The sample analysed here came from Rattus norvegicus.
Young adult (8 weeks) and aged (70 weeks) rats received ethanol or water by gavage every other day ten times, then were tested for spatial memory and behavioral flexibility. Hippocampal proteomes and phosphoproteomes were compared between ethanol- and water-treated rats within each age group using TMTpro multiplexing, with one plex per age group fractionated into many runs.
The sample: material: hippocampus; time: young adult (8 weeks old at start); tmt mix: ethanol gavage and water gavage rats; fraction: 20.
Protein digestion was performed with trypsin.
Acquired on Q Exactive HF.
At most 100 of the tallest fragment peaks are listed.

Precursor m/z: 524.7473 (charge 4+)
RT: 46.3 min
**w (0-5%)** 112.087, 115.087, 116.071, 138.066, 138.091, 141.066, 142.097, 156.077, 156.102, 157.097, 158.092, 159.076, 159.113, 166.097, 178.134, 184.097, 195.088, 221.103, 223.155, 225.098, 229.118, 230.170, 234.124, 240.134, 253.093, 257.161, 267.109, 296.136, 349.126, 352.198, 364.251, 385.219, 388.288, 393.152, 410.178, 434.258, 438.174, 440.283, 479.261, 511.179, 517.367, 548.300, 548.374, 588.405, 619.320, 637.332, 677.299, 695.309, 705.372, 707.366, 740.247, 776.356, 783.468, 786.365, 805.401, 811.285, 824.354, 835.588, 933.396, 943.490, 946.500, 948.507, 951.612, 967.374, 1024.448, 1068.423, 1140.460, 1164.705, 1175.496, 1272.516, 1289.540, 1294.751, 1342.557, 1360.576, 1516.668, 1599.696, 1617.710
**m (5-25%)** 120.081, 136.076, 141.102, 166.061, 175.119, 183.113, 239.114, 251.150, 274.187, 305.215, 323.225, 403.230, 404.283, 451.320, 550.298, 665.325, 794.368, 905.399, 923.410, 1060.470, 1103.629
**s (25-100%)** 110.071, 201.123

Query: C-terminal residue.
That is arginine (R).

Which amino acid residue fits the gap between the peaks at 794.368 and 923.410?
The gap amounts to 129.042; the matching residue is glutamate (E) at residue mass 129.043.

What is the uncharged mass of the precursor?
The calculation (m/z − 1.00728) × 4 returns 2094.960 Da.

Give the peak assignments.
y1 at 175.119; y2 at 274.187; y3 at 403.230; y4 at 550.298; y5 at 665.325; y6 at 794.368; y7 at 923.410; y8 at 1060.470; y9 at 1175.496; y10 at 1289.540; y11 at 1360.576; y13 at 1516.668; y14 at 1617.710; b2 at 229.118; b4 at 479.261; b4++ at 240.134; b6 at 637.332; y1-NH3 at 158.092; y2-NH3 at 257.161; y3-H2O at 385.219; y6-H2O at 776.356; y7-H2O at 905.399; y10-NH3 at 1272.516; y11-H2O at 1342.557; y14-H2O at 1599.696; b6-H2O at 619.320; a2 at 201.123; internal-TG-H2O at 141.066; internal-GV at 157.097; internal-TG at 159.076; internal-HT-H2O at 221.103; internal-IH-CO at 223.155; internal-DH-CO at 225.098; internal-HT at 239.114; internal-IH at 251.150; internal-DH at 253.093; internal-HE at 267.109; internal-HTG at 296.136; internal-IHT at 352.198; internal-ANDH at 438.174; internal-DHEE at 511.179; H immonium at 110.071; R-NH3 immonium at 112.087; F immonium at 120.081

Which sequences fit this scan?
1. DLIHTGVANDHEEDFEVR 99%

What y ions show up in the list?
y1, y2, y3, y4, y5, y6, y7, y8, y9, y10, y11, y13 and y14.

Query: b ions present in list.
b2, b4 and b6.

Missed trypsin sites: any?
The peptide contains none.